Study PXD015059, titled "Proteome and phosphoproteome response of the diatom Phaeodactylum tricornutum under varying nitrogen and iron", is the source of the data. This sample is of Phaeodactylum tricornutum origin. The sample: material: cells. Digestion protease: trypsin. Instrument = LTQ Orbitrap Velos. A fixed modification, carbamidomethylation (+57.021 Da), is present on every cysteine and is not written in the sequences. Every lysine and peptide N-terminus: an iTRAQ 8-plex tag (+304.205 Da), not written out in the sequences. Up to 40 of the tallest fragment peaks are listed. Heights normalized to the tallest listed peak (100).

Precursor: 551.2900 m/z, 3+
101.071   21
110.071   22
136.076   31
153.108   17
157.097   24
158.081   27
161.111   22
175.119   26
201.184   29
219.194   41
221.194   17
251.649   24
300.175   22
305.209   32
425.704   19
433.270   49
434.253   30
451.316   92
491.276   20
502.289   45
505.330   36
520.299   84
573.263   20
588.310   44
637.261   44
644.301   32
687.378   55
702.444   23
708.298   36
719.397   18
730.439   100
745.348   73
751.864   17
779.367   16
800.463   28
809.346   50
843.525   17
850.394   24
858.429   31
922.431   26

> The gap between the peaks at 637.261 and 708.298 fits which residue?
Gap 71.037: alanine (A), residue mass 71.037.

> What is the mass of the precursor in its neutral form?
1650.848 Da, from (m/z − 1.00728) × 3.

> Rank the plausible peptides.
QSPLLTADEM[Oxidation]AR
P(correct): 0.99

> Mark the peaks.
101.071 (imm. Q), 175.119 (y1), 433.270 (b1), 502.289 (b2-H2O), 520.299 (b2), 573.263 (y5-CH4SO), 637.261 (y5), 644.301 (y6-CH4SO), 702.444 (a4), 708.298 (y6), 730.439 (b4), 745.348 (y7-CH4SO), 809.346 (y7), 843.525 (b5), 858.429 (y8-CH4SO), 922.431 (y8)

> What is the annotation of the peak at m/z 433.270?
The peak at m/z 433.270 belongs to b1, i.e. the first residue (Q), charge 1+.

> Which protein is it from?
2-phosphoglycerate dehydratase (PHATRDRAFT_42962, B7FQ57), residues 227 to 238.